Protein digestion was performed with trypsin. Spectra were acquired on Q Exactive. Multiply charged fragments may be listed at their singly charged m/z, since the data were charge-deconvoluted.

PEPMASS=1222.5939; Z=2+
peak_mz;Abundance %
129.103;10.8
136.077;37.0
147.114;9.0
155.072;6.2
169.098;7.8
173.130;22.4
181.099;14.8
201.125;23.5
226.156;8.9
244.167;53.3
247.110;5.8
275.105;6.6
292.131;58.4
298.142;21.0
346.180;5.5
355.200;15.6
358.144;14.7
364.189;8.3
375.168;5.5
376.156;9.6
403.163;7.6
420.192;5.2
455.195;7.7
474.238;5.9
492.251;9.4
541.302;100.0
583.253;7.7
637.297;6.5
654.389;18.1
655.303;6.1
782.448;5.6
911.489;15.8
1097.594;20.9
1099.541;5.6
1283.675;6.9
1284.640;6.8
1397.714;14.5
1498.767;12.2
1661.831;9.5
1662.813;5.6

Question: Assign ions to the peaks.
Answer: 129.103 = y1-H2O+, 136.077 = Imm-Y, 147.114 = y1+, 169.098 = internal PA, 173.130 = a2+, 201.125 = b2+, 226.156 = y2-H2O+, 244.167 = y2+, 292.131 = internal YQ, 298.142 = internal PAE, 346.180 = b3-H2O+, 355.200 = y3-H2O+, 364.189 = b3+, 420.192 = internal QYQ, 455.195 = internal YQY, 474.238 = b4-H2O+, 492.251 = b4+, 541.302 = y5+, 583.253 = internal YQYQ, 637.297 = b5-H2O+, 654.389 = y6+, 782.448 = y7+, 911.489 = y8+, 1097.594 = y10+, 1283.675 = y11+, 1397.714 = y12+, 1498.767 = y13+, 1661.831 = y14+

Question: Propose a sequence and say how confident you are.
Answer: TVYQYQYTNWSVEQLPAEPK
Certainty: 99%

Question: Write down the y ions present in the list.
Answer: y1, y2, y5, y6, y7, y8, y10, y11, y12, y13 and y14.

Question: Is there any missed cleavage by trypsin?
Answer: None.